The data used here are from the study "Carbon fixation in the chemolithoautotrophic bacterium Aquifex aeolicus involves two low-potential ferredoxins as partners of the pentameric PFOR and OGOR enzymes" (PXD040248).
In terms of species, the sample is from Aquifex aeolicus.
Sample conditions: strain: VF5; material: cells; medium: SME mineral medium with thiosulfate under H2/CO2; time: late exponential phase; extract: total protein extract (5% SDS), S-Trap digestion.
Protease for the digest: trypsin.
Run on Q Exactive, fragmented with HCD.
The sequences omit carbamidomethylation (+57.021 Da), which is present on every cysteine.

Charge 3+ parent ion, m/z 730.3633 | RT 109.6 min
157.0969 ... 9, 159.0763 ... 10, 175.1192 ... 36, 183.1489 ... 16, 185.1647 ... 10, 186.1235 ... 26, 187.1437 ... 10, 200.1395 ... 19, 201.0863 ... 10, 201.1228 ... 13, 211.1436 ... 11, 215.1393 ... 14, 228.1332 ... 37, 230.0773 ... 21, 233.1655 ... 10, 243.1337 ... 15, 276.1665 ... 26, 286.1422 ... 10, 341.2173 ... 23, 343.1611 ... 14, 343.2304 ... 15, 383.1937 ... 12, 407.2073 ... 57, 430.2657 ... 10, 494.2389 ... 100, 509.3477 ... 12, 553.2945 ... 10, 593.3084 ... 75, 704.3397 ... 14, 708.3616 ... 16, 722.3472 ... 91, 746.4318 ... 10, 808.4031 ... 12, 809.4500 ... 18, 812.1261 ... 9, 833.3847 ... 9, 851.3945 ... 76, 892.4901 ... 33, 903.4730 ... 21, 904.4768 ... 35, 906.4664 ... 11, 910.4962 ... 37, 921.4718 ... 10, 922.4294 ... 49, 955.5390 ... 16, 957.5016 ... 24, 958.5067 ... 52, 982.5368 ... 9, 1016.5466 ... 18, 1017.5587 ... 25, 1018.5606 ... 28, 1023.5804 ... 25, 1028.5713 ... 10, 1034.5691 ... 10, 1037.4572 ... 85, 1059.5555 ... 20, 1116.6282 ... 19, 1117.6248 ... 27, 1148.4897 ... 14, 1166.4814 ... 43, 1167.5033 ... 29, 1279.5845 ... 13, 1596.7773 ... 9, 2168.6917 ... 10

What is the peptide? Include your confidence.
GKPILNDATLEDAEEVSMTR [0.99]

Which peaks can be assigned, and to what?
494.24 [y4] | 722.35 [y6] | 1037.46 [y9] | 851.39 [y7] | 593.31 [y5] | 407.21 [y3] | 922.43 [y8] | 228.13 [int LN] | 910.50 [b9] | 175.12 [y1] | 892.49 [b9-H2O] | 276.17 [y2] | 186.12 [b2] | 1023.58 [b10] | 341.22 [int ILN] | 230.08 [int ND] | 200.14 [int LN-CO] | 809.45 [b8] | 183.15 [int PI-CO] | 243.13 [int LE] | 343.16 [int LND] | 215.14 [int TL] | 704.34 [y6-H2O] | 1148.49 [y10-H2O] | 1279.58 [y11] | 509.35 [b5] | 211.14 [int PI] | 187.14 [int TL-CO] | 201.09 [int AE] | 553.29 [int PILND] | 833.38 [y7-H2O] | 1596.78 [b15]

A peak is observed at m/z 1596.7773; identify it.
Peak m/z 1596.7773 -> b15: the first 15 residues (GKPILNDATLEDAEE), charge 1+.

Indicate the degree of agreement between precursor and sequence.
Against the calculated m/z of 730.3633, the error is 0.0 ppm.

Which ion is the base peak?
You are looking at y4 at m/z 494.2389, which corresponds to the last 4 residues (SMTR), charge 1+.